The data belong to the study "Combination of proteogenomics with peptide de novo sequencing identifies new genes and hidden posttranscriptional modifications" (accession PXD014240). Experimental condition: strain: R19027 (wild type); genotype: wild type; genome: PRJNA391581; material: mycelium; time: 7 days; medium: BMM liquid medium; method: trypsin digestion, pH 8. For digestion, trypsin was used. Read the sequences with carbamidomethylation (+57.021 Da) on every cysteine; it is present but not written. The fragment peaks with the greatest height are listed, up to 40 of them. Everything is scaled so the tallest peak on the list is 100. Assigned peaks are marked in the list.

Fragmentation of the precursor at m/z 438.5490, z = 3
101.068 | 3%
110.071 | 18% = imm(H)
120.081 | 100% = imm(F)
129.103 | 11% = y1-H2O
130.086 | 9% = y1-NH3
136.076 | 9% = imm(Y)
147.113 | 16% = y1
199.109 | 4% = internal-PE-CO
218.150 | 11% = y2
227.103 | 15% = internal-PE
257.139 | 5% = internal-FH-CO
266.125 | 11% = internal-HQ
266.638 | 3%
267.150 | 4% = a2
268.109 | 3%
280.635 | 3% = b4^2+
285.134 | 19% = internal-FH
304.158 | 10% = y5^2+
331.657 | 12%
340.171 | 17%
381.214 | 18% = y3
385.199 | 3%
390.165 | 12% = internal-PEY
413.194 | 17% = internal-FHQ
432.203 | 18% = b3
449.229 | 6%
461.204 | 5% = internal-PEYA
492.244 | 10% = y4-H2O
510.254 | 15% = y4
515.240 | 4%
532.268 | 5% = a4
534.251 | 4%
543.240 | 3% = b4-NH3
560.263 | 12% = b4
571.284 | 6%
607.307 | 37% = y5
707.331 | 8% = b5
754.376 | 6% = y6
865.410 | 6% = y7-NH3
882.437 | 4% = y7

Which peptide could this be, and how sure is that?
FFHQFPEYAK
Certainty: high
Not ruled out: none